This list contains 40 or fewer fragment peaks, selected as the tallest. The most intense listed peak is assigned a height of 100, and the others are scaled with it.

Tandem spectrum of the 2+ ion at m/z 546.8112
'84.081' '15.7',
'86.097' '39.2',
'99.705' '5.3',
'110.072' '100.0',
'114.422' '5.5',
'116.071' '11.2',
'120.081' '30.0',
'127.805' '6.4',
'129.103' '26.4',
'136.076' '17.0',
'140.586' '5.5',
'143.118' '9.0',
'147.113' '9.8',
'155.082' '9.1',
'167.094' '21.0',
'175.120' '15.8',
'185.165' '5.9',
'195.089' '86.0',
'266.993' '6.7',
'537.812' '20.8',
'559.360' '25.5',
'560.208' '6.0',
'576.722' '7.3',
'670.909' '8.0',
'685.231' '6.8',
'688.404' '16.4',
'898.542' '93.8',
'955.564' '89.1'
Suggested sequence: HGPIEGLITR
How sure: 0.99
Chemical formula: C48H81N15O14
Bond coverage: 5 of 9
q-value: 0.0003
Observed mass: 1091.608 Da
Order not fixed by the main ion series: P3-I4, G6-T9
Explained peaks:
'84.081' '15.7' <none>,
'86.097' '39.2' <immonium L/I>,
'99.705' '5.3' <none>,
'110.072' '100.0' <immonium H>,
'114.422' '5.5' <none>,
'116.071' '11.2' <none>,
'120.081' '30.0' <none>,
'127.805' '6.4' <none>,
'129.103' '26.4' <none>,
'136.076' '17.0' <none>,
'140.586' '5.5' <none>,
'143.118' '9.0' <none>,
'147.113' '9.8' <none>,
'155.082' '9.1' <internal GP>,
'167.094' '21.0' <a2>,
'175.120' '15.8' <y1>,
'185.165' '5.9' <none>,
'195.089' '86.0' <b2>,
'266.993' '6.7' <none>,
'537.812' '20.8' <parent-H2O++>,
'559.360' '25.5' <y5>,
'560.208' '6.0' <none>,
'576.722' '7.3' <none>,
'670.909' '8.0' <none>,
'685.231' '6.8' <none>,
'688.404' '16.4' <y6>,
'898.542' '93.8' <y8>,
'955.564' '89.1' <y9>

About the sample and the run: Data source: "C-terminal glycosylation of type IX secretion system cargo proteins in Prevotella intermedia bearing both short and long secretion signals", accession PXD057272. Sample organism: Prevotella intermedia ATCC 25611 = DSM 20706. The sample: strain: ATCC 25611; medium: brain-heart infusion and tryptic soy broth with hemin, vitamin K and cysteine; time: 24 h growth. Proteins were cut into peptides with trypsin. What were the spectra measured on? Orbitrap Fusion Lumos.